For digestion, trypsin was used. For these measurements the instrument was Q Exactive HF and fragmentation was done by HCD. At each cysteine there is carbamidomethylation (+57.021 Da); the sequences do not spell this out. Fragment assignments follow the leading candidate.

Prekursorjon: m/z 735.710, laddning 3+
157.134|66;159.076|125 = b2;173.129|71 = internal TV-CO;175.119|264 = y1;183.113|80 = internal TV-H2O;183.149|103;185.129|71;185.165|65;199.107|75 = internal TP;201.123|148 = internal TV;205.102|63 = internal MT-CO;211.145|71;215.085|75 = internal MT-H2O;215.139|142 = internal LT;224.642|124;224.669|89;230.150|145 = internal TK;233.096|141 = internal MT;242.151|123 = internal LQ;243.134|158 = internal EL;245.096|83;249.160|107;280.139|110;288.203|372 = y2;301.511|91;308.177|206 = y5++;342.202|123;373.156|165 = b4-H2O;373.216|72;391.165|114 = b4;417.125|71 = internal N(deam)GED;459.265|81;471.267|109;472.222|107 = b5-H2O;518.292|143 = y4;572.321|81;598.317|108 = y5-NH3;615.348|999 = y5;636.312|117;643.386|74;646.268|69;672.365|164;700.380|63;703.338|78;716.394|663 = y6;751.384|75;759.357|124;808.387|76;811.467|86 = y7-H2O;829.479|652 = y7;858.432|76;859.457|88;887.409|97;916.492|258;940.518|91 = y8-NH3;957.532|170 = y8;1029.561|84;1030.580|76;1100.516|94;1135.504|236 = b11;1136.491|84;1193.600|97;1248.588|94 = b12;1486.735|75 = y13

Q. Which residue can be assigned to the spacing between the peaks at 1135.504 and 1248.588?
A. Spacing 113.084 -> leucine or isoleucine (L/I), residue mass 113.084.

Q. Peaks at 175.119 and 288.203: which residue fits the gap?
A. Observed 113.084, residue mass 113.084, matched to leucine or isoleucine (L/I).

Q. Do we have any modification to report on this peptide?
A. Yes. Modification entry: deamidation on N8.

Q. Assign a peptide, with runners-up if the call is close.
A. SAMTVTKN(deam)GEDLQLTPTELR
Confidence in the match: 0.90

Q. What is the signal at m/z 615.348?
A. What appears at m/z 615.348 is y5, namely the last 5 residues (PTELR), charge 1+.

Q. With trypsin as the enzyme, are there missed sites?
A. Missed after K7; count 1.

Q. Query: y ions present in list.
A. y1, y2, y4, y5, y6, y7, y8 and y13.

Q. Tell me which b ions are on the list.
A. b2, b4, b11 and b12.